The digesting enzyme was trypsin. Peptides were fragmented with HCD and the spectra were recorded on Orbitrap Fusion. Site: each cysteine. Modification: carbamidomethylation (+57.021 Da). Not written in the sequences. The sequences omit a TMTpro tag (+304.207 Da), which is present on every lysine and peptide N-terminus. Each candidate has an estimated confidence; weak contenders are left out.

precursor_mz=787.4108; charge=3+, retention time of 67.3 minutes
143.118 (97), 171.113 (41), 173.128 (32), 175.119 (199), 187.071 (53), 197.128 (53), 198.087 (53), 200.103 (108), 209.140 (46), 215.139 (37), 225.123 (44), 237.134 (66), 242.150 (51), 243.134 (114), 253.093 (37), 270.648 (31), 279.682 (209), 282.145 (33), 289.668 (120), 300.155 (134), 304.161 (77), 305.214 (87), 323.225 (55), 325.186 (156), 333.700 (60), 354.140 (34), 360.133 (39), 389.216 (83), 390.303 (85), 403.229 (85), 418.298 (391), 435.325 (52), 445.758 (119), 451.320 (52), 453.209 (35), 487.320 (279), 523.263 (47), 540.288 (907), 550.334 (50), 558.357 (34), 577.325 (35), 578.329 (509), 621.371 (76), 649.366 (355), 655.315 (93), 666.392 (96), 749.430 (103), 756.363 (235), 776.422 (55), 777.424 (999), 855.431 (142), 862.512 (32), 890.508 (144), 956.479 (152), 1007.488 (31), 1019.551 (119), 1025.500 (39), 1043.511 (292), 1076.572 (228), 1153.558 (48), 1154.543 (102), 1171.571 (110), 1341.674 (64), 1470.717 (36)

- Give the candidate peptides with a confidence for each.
  LCAQLEGLQSTVTDHVER, near certain, 99%

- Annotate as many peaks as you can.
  {"y1 +R": 175.119, "y2 +E": 304.161, "y3 +V": 403.229, "y4 +H": 540.288, "y4^2": 270.648, "y5 +D": 655.315, "y6 +T": 756.363, "y7 +V": 855.431, "y8 +T": 956.479, "y9 +S": 1043.511, "y10 +Q": 1171.571, "y12 +GL": 1341.674, "y13 +E": 1470.717, "b1 +L": 418.298, "b2 +C": 578.329, "b3 +A": 649.366, "b4 +Q": 777.424, "b5 +L": 890.508, "b6 +E": 1019.551, "b7 +G": 1076.572, "y4-NH3": 523.263, "y9-H2O": 1025.500, "y10-H2O": 1153.558, "y10-NH3": 1154.543, "a1": 390.303, "a2": 550.334, "a3": 621.371, "a4": 749.430, "a5": 862.512, "int. GL-CO": 143.118, "int. GL": 171.113, "int. EG": 187.071, "int. AQ": 200.103, "int. HV-CO": 209.140, "int. LE-CO": 215.139, "int. LE-H2O": 225.123, "int. HV": 237.134, "int. QL": 242.150, "int. LE": 243.134, "int. DH": 253.093, "int. LEG-H2O": 282.145, "int. LEG": 300.155, "int. TDH": 354.140, "int. CAQ": 360.133, "int. VTDH": 453.209, "intact tag": 305.214}

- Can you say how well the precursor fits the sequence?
  The calculated m/z comes out at 787.4115, for an error of -0.9 ppm.

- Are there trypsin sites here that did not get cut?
  No missed cleavages.

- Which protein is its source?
  Enhancer of mRNA-decapping protein 4 (Edc4, Q3ZAV8), residues 981 to 998.

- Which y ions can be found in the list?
  y1, y2, y3, y4, y5, y6, y7, y8, y9, y10, y12 and y13.